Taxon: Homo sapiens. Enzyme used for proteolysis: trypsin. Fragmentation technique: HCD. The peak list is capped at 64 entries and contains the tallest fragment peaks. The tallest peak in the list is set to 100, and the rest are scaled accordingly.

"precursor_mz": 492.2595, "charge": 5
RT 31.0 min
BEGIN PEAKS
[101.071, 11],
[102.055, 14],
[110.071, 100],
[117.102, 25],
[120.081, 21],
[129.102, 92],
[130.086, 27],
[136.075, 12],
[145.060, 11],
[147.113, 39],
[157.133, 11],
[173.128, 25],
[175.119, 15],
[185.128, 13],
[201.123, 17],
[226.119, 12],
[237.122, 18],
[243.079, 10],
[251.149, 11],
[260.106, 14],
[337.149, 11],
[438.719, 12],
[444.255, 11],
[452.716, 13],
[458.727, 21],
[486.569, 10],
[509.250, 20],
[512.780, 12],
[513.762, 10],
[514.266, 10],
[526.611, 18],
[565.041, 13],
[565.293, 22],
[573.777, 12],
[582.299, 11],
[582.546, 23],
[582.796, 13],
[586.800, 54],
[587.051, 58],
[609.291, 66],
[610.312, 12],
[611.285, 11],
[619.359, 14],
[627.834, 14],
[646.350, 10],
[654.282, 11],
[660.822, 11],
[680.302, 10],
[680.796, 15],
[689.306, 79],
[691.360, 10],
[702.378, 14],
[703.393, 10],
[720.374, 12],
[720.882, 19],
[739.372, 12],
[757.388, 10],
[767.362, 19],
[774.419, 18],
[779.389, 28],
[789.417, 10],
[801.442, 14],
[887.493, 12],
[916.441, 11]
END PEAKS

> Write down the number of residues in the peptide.
Peptide length = 21 residues.

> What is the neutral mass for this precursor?
2456.261 Da, obtained as 5 × (m/z − 1.00728).

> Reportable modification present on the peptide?
Nope.

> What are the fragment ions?
147.113 y1 +K
646.350 y5
887.493 y7 +LQ
444.255 y7 2+
512.780 y8 2+ +H
627.834 y10 2+ +MV
720.882 y12 2+ +SV
789.417 y13 2+ +H
526.611 y13 3+
201.123 b2 +LS
767.362 b7
129.102 y1-H2O
130.086 y1-NH3
757.388 y6-NH3
173.128 a2
739.372 a7
101.071 immonium Q
102.055 immonium E
110.071 immonium H

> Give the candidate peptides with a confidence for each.
LSGEKDHLHSVMVHLQQENKK (0.99)

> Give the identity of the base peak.
The ion at m/z 110.071 is immonium H, corresponding to the immonium ion of histidine.

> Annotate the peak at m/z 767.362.
Assignment for m/z 767.362: b7, i.e. the first 7 residues (LSGEKDH), charge 1+.

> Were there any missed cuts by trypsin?
2; cleavage was missed after K5 and K20.

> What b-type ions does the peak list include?
b2 and b7.